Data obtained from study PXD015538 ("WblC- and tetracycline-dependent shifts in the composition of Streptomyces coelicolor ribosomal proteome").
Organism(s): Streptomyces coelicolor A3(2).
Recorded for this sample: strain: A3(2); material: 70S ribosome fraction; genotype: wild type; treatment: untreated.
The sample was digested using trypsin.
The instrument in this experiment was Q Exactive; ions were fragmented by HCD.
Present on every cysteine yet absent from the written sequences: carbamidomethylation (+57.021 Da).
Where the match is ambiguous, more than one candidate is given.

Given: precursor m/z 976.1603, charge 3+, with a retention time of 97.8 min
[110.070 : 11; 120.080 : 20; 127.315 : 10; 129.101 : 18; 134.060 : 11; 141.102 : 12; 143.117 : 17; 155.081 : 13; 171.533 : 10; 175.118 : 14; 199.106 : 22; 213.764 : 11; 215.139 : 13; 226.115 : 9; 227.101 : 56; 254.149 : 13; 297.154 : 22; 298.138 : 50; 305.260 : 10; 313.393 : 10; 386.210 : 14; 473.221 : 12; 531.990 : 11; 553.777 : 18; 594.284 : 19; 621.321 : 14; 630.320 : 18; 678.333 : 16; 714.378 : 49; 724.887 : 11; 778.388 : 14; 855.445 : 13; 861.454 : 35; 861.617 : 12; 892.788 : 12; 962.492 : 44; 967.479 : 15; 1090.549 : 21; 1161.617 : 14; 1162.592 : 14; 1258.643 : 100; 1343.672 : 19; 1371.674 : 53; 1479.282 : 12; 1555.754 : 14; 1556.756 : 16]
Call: GTGDMLDRVLEALPEAPAQTFGTAVGGPR, fairly high, 90%
Modifications: none
Elemental formula: C126H204N36O42S
Monoisotopic mass: 2925.4655 Da
Precursor mass error: -2.2 ppm
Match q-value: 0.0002
From protein: GTPase Der (der, Q9EWW8)
Order not shown by the fragments: G1-V9, L10-E11, A12-L13, P14-A16, P17-A18, G22-V25, G26-P28
Fragment annotation: {"1258.643": "y(13)", "227.101": "internal PE", "1371.674": "b(13)", "298.138": "internal PEA", "714.378": "y(8)", "962.492": "y(10)", "861.454": "y(9)", "297.154": "internal PAQ", "199.106": "internal PE-CO", "1090.549": "y(11)", "120.080": "imm F", "594.284": "b(11)++", "1556.756": "y(16) M+1", "175.118": "y(1)", "778.388": "y(16)++", "386.210": "y(4)", "621.321": "y(13)-NH3++", "1555.754": "y(16)", "155.081": "internal GP", "473.221": "b(9)++"}